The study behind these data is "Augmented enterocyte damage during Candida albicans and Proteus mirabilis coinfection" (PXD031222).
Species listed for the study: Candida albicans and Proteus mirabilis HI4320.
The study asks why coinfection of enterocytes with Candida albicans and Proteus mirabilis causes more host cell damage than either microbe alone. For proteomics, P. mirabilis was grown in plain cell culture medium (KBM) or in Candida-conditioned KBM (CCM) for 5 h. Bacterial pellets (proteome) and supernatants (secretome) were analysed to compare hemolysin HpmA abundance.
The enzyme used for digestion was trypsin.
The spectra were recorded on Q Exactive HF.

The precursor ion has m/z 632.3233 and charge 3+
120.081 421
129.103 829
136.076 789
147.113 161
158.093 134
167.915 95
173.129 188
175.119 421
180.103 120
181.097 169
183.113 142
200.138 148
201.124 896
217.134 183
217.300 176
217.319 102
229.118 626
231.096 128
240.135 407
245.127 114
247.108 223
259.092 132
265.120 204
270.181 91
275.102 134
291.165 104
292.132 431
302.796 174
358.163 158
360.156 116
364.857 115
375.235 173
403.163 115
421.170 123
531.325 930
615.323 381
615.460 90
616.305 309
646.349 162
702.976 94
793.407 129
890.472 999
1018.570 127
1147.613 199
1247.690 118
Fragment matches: 175.119: y1 +R, 375.235: y3 +IS, 531.325: y5 +GV, 646.349: y6 +D, 890.472: y8 +PF, 1018.570: y9 +K, 1147.613: y10 +E, 229.118: b2 +VE, 358.163: b3 +E, 158.093: y1-17, 245.127: y2-17, 616.305: b10-18^2, 201.124: a2, 231.096: int(EE-28), 259.092: int(EE), 270.181: int(GVI), 292.132: int(YQ), 360.156: int(PFD), 403.163: int(EYQ-18), 421.170: int(EYQ), 120.081: imm(F), 136.076: imm(Y)
Proposed sequence: VEEYQVEKPFDGVISR - 99%
Mass error: +0.4 ppm; Share of listed intensity explained: 63%; Bond coverage: 9 of 15; Source protein: Ribosomal RNA small subunit methyltransferase G (gidB, B4F0D9); Neutral mass: 1893.948 Da; Order not shown by the fragments: V1-E2, Y4-V6, P9-F10, G12-V13, I14-S15